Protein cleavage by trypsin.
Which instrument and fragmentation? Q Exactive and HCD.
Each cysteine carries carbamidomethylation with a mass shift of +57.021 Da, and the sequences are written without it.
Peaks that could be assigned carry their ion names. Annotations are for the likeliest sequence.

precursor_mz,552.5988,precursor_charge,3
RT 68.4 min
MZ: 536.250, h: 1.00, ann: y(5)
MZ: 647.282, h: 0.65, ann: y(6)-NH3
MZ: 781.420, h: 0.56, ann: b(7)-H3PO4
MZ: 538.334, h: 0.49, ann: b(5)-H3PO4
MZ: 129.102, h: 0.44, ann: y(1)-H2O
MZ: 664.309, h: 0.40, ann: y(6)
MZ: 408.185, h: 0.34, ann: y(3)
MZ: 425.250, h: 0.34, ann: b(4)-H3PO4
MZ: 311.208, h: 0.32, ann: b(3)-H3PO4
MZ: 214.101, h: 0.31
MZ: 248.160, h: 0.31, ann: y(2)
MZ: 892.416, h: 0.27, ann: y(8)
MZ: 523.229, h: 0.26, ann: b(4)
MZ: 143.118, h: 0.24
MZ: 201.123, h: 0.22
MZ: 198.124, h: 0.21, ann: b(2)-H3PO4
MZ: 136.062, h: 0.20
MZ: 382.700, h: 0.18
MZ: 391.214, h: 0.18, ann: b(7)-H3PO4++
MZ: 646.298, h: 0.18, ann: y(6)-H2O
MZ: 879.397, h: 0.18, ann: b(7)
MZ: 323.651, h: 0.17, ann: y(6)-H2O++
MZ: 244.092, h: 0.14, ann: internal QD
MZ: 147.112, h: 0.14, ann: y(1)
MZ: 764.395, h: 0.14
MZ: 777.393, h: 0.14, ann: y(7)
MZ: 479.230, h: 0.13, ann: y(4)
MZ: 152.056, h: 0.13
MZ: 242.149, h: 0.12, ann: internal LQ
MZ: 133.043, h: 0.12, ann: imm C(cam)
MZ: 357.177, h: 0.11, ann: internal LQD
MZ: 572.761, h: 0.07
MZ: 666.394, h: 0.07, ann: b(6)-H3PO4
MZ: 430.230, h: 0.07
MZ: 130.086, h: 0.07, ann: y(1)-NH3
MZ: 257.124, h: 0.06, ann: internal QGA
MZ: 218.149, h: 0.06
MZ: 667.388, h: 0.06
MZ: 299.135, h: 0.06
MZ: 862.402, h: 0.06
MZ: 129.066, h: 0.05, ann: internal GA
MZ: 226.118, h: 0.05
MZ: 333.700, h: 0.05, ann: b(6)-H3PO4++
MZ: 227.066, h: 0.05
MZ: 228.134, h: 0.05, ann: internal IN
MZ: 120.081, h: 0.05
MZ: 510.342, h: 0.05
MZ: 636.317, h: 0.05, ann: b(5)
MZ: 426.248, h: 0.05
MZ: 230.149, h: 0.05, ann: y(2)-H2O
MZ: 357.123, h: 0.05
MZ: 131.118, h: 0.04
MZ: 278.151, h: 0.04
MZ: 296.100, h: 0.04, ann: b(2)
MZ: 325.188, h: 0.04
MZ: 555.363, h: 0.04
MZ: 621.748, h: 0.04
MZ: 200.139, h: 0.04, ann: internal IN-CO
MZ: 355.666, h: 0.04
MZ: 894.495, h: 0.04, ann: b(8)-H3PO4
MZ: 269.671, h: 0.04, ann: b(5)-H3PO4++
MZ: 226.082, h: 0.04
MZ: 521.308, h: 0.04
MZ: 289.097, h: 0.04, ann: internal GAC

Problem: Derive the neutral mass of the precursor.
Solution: Result 1654.775 Da; calc: (m/z − 1.00728) × 3.

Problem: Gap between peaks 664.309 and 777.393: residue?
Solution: The two peaks differ by 113.084; this matches leucine or isoleucine (L/I), residue mass 113.084.

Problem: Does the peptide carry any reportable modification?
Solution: Affirmative: phosphorylation on S1.

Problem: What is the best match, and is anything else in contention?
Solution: {"S(+79.97)KINLQDLQGACTK": "99%"}

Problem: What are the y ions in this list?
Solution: y1, y2, y3, y4, y5, y6, y7 and y8.